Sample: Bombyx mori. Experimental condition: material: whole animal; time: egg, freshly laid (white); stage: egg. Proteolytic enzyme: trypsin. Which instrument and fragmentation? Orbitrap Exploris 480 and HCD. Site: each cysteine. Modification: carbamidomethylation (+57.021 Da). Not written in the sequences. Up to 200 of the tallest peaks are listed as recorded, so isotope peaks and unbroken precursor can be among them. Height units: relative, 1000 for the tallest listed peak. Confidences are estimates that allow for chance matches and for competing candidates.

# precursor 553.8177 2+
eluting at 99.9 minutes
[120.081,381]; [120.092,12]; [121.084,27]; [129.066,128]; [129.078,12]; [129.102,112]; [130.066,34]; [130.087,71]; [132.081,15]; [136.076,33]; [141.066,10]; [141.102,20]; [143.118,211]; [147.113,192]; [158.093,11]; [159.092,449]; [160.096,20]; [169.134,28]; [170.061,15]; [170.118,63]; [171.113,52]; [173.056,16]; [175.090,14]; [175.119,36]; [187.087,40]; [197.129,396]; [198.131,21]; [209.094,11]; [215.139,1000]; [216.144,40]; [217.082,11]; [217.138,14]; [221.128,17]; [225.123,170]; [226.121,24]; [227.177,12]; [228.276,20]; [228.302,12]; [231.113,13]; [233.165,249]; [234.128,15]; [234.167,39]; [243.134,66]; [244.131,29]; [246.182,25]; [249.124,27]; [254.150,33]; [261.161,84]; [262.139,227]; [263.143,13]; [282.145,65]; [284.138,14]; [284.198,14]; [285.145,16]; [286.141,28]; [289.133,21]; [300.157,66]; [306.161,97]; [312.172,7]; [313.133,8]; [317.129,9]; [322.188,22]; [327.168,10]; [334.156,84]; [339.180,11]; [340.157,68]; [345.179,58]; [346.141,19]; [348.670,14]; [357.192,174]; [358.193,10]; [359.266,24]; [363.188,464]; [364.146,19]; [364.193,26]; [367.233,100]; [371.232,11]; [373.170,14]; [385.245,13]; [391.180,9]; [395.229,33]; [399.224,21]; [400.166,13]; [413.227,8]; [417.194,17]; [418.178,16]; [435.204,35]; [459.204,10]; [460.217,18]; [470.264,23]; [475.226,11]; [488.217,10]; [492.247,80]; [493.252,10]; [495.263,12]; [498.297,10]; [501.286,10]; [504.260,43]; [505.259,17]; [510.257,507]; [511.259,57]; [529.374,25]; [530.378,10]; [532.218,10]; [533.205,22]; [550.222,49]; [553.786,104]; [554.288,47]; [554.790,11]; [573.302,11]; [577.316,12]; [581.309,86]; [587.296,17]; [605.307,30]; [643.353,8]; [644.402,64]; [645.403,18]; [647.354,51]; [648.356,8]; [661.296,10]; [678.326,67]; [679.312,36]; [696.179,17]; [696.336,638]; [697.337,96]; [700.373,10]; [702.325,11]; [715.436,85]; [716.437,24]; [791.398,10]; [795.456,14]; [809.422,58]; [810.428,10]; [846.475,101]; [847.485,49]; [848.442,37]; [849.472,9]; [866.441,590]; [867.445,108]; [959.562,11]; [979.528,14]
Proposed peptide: FLMAN(+0.98)GLLVK (very likely)
Modified residues: deamidation on N5; Monoisotopic mass: 1105.6206 Da; Precursor mass error: +0.3 ppm; Source protein: Rab GDP dissociation inhibitor (101738804, A0A8R2ANU0); Protein's organism: Bombyx mori; Residues the ladder does not order: G6-L7
Fragment assignments: 120.081 imm F, 121.084 imm F M+1, 129.102 y1-H2O, 130.087 y1-NH3, 147.113 y1, 233.165 a2, 234.167 a2 M+1, 246.182 y2, 261.161 b2, 359.266 y3, 529.374 y5, 530.378 y5 M+1, 644.402 y6, 645.403 y6 M+1, 715.436 y7, 716.437 y7 M+1, 846.475 y8, 847.485 y8 M+1, 959.562 y9